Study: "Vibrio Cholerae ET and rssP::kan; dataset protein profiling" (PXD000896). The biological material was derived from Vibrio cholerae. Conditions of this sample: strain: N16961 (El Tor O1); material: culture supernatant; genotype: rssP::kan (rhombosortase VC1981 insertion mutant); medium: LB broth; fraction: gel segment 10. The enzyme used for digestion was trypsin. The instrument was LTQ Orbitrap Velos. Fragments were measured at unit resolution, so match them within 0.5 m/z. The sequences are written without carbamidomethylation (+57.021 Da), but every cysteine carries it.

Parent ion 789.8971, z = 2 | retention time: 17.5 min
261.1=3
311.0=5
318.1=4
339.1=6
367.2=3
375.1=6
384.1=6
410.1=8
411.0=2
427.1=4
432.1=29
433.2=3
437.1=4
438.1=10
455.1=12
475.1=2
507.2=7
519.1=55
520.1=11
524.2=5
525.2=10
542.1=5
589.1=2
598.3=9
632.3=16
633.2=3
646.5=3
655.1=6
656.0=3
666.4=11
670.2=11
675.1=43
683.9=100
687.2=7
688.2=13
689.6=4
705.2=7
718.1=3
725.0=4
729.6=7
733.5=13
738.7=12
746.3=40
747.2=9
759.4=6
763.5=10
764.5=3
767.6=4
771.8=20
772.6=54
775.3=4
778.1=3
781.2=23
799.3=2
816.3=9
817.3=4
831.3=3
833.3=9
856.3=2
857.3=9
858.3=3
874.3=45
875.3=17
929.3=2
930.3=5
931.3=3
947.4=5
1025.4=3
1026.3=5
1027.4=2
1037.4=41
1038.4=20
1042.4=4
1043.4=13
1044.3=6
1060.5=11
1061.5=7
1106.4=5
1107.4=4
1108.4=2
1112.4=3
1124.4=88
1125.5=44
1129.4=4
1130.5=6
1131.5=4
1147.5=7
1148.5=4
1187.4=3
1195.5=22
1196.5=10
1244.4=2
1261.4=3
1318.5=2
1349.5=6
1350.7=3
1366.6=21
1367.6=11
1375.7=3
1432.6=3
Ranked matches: {"LVGNASYQNLSGGGGGK": "99%"}
Modifications: none | Elemental formula: C66H107N21O24 | Precursor error: -0.1 ppm | Precursor neutral mass: 1577.780 Da
Annotated peaks:
  261.1 y3+
  318.1 y4+
  367.2 b4-NH3+
  375.1 y5+
  384.1 b4+
  427.1 a5+
  432.1 y6+
  433.2 y6+ isotope
  437.1 b5-H2O+
  438.1 b5-NH3+
  455.1 b5+
  519.1 y7+
  520.1 y7+ isotope
  524.2 b6-H2O+
  525.2 b6-NH3+
  542.1 b6+
  598.3 y13++
  632.3 y8+
  633.2 y8+ isotope
  683.9 y15++
  688.2 b7-NH3+
  705.2 b7+
  733.5 y16++
  746.3 y9+
  747.2 y9+ isotope
  816.3 b8-NH3+
  817.3 b8-NH3+ isotope
  833.3 b8+
  856.3 y10-H2O+
  857.3 y10-NH3+
  858.3 y10-NH3+ isotope
  874.3 y10+
  875.3 y10+ isotope
  930.3 b9-NH3+
  931.3 b9-NH3+ isotope
  947.4 b9+
  1037.4 y11+
  1038.4 y11+ isotope
  1042.4 b10-H2O+
  1043.4 b10-NH3+
  1044.3 b10-NH3+ isotope
  1060.5 b10+
  1061.5 b10+ isotope
  1106.4 y12-H2O+
  1124.4 y12+
  1125.5 y12+ isotope
  1129.4 b11-H2O+
  1130.5 b11-NH3+
  1131.5 b11-NH3+ isotope
  1147.5 b11+
  1148.5 b11+ isotope
  1187.4 b12-NH3+
  1195.5 y13+
  1196.5 y13+ isotope
  1244.4 b13-NH3+
  1318.5 b14+
  1349.5 y15-NH3+
  1350.7 y15-NH3+ isotope
  1366.6 y15+
  1367.6 y15+ isotope
  1375.7 b15+
  1432.6 b16+